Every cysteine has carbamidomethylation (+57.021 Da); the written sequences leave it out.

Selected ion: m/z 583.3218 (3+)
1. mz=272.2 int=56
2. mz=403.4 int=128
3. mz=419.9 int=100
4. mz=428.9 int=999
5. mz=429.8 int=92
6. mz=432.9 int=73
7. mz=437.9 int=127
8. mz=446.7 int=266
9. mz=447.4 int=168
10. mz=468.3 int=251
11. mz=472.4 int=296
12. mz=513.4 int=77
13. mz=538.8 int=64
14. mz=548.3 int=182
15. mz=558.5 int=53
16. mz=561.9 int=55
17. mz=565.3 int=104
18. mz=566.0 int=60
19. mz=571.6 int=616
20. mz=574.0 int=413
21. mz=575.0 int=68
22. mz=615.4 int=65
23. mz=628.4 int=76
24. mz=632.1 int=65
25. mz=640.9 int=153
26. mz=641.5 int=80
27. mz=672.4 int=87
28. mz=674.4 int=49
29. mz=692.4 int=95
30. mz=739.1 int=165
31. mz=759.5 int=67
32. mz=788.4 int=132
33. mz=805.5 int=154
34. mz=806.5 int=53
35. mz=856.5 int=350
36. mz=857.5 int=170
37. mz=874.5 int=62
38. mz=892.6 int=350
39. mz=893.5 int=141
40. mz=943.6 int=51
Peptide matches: {"EHAVLAALSPSGFPVPR": "99%"}
Modified residues: none; Monoisotopic mass: 1746.9417 Da; Cleavages seen: 8 of 16; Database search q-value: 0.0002; Protein: Acyl-CoA dehydrogenase (CHLRE_16g675850v5, A0A2K3CVE5); Residues: 88-104; Taxon: Chlamydomonas reinhardtii; Observed mass: 1746.944 Da; Residues whose order the peaks leave open: E1-A7, P14-V15, P16-R17
Explained peaks:
1. mz=272.2 int=56 = y2
2. mz=403.4 int=128 = b8++
3. mz=419.9 int=100 = y8-H2O++
4. mz=428.9 int=999 = y8++
5. mz=429.8 int=92 = unknown
6. mz=432.9 int=73 = unknown
7. mz=437.9 int=127 = b9-H2O++
8. mz=446.7 int=266 = b9++
9. mz=447.4 int=168 = unknown
10. mz=468.3 int=251 = y4
11. mz=472.4 int=296 = y9++
12. mz=513.4 int=77 = unknown
13. mz=538.8 int=64 = b11++
14. mz=548.3 int=182 = unknown
15. mz=558.5 int=53 = b12-H2O++
16. mz=561.9 int=55 = unknown
17. mz=565.3 int=104 = unknown
18. mz=566.0 int=60 = unknown
19. mz=571.6 int=616 = unknown
20. mz=574.0 int=413 = unknown
21. mz=575.0 int=68 = unknown
22. mz=615.4 int=65 = y5
23. mz=628.4 int=76 = unknown
24. mz=632.1 int=65 = unknown
25. mz=640.9 int=153 = b13++
26. mz=641.5 int=80 = unknown
27. mz=672.4 int=87 = y6
28. mz=674.4 int=49 = b7-H2O
29. mz=692.4 int=95 = b7
30. mz=739.1 int=165 = b15++
31. mz=759.5 int=67 = y7
32. mz=788.4 int=132 = unknown
33. mz=805.5 int=154 = b8
34. mz=806.5 int=53 = b8 iso1
35. mz=856.5 int=350 = y8
36. mz=857.5 int=170 = y8 iso1
37. mz=874.5 int=62 = b9-H2O
38. mz=892.6 int=350 = b9
39. mz=893.5 int=141 = b9 iso1
40. mz=943.6 int=51 = y9

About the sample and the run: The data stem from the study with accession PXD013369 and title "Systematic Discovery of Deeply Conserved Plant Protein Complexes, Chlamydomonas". The biological source of the sample is Chlamydomonas reinhardtii. Experimental condition: run type: fraction series; strain: UTEX 2337 (cell wall-less); material: whole cells; extract: nuclear extract (CelLytic PN kit); method: size exclusion fractionation (BioSep-SEC-s4000), Orbitrap Fusion; fraction: 27. Digestion enzyme: trypsin. Fragment masses are of low resolution, good to about 0.5 m/z.